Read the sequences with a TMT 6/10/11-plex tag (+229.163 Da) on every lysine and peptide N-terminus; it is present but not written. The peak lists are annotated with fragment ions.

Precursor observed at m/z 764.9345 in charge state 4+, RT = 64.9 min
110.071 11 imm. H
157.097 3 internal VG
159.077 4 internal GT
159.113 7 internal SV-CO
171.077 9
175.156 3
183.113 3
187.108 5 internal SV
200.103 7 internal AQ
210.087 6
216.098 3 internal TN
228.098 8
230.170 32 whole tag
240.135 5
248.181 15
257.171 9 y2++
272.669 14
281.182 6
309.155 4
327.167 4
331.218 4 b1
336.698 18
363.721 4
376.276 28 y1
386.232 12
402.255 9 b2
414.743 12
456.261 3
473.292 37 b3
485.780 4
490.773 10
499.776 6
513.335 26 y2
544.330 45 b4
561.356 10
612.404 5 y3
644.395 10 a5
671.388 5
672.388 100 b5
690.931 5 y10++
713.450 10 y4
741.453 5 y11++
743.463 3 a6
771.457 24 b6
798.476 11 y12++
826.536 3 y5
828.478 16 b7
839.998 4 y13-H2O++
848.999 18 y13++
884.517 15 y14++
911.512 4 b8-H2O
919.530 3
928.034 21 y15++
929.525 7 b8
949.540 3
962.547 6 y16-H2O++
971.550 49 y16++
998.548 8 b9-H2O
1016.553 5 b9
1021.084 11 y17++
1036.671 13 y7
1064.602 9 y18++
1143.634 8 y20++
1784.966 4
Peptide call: TAAAQVGTSVSSATNTSTRPIITVHK
Chance of being right: 99%
Error: +1.9 ppm | Matched intensity: 78% | Bonds covered: 22 of 25 | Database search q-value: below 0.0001 | Organism: Homo sapiens

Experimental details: Organism: Homo sapiens. Sample details: strain: HUDEP2; material: cells; mixed conditions: wild type and HBB knockout. Enzyme used for proteolysis: trypsin. Data were collected with HCD fragmentation on LTQ Orbitrap.